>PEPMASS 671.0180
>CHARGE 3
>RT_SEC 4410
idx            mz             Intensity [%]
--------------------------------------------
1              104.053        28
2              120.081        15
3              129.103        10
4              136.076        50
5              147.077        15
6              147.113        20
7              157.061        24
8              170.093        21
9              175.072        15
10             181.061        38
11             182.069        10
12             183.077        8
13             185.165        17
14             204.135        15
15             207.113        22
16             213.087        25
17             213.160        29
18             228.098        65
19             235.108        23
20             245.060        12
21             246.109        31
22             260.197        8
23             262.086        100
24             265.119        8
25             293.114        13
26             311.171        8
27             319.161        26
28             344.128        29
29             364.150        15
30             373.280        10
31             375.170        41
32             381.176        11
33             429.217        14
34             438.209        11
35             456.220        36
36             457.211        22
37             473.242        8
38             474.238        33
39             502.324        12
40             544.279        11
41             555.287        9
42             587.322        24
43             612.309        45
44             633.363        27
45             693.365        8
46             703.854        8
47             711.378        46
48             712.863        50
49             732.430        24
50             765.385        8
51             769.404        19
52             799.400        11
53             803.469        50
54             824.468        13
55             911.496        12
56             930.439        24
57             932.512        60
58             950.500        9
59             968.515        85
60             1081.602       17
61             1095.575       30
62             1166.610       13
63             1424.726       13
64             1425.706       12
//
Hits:
#1 NM(ox)IIVPEMIGSVVGVHN(deam)GK, uncertain
#2 NM(ox)IVIPEMIGSVVGVHN(deam)GK, uncertain
The order of two neighbouring residues is in doubt.
Precursor neutral mass: 2010.032 Da
Ion assignments (first sequence):
- imm. M, 104.05
- y(1)-H2O, 129.10
- y(1), 147.11
- y(2), 204.14
- b(2)-NH3, 245.06
- b(2), 262.09
- b(3)-CH4SO, 311.17
- y(3), 319.16
- b(3), 375.17
- y(4)-H2O, 438.21
- y(4), 456.22
- int. VPEM, 457.21
- y(5), 555.29
- b(5), 587.32
- y(6), 612.31
- y(14)-H2O^2, 703.85
- y(7), 711.38
- y(14)^2, 712.86
- y(14), 1424.73

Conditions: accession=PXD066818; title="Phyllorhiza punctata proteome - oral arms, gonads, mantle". Sample conditions: organism: Phyllorhiza punctata; material: gonads; setting: aquarium-maintained adults. The proteins were cleaved with trypsin. Measurements were performed with Q Exactive HF as the instrument.